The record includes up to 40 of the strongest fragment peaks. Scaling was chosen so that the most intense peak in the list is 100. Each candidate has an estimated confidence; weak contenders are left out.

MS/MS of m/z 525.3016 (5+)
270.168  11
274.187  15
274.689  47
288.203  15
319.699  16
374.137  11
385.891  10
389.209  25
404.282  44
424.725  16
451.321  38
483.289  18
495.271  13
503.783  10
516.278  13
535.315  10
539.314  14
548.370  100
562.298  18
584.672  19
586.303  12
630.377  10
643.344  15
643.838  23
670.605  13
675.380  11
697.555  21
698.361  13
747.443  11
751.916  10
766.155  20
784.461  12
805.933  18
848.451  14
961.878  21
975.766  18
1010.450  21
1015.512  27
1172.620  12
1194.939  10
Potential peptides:
- (+304.21)-VPEM(+15.99)AVPDVHLPEVQLPK(+304.21) | 0.90
Molecular formula: C107[13C]14H198N24[15N]4O33S; Intensity explained: 38%; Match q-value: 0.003; Protein: Periaxin (PRX, Q9BXM0); Protein's organism: Homo sapiens; Measured neutral mass: 2621.472 Da; Order not fixed by the main ion series: P2-E3, M4-A5, V6-H10, L11-L16
Fragment assignments: [(548.37, "y(2)"), (274.69, "y(2)(2+)"), (404.28, "b(1)"), (451.32, "y(1)"), (562.30, "int PDVHL"), (848.45, "b(5)"), (698.36, "b(10)(2+)"), (374.14, "int PEM(+15.99)"), (630.38, "b(3)")]

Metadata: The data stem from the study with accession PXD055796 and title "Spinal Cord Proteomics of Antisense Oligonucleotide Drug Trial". The biological material was derived from Homo sapiens. The sample: run type: fraction series; material: spinal cord tissue; extract: high-pH reversed-phase peptide fraction; fraction: 05. Protein cleavage by trypsin. The measurements used Orbitrap Astral as the mass spectrometer and HCD for fragmentation.